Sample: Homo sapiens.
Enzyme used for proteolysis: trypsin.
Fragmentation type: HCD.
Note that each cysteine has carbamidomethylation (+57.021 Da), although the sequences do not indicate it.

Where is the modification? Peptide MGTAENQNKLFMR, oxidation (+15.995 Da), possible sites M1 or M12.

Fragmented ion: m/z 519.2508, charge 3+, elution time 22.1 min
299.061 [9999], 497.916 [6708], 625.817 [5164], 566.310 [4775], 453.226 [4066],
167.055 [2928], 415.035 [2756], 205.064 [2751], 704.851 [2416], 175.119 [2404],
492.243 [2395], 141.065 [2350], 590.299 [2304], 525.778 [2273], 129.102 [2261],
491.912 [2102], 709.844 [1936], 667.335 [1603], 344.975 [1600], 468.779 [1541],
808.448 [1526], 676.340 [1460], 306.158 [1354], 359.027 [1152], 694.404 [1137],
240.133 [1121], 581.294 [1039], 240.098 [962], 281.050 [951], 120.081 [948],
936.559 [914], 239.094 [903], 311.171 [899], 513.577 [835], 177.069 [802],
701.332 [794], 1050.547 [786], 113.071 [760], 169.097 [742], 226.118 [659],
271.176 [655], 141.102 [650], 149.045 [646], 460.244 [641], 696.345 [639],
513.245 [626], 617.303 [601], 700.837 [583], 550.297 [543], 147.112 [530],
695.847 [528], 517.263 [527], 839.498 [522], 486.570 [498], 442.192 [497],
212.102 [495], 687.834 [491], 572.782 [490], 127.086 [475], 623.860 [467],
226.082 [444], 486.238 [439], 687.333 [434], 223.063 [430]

y3+ at 453.226, y4+ at 566.310 and y10++ at 625.817 can be explained by M1 but not by M12. Result: site M1, M(ox)GTAENQNKLFMR.

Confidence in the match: almost certain
Ion assignments: 120.081 [Imm-F] | 141.065 [b2-CH4SO+] | 175.119 [y1+] | 177.069 [a2+] | 205.064 [b2+] | 306.158 [y2+] | 442.192 [b5-CH4SO+] | 453.226 [y3+] | 460.244 [y7-NH3++] | 497.916 [parent-CH4SO+++] | 513.245 [parent-H2O+++] | 513.577 [parent-NH3+++] | 517.263 [y8-NH3++] | 525.778 [y8++] | 566.310 [y4+] | 581.294 [y9-H2O++] | 590.299 [y9++] | 617.303 [y10-NH3++] | 625.817 [y10++] | 667.335 [y11-H2O++] | 676.340 [y11++] | 694.404 [y5+] | 695.847 [y12-H2O++] | 696.345 [y12-NH3++] | 704.851 [y12++] | 808.448 [y6+] | 1050.547 [y8+]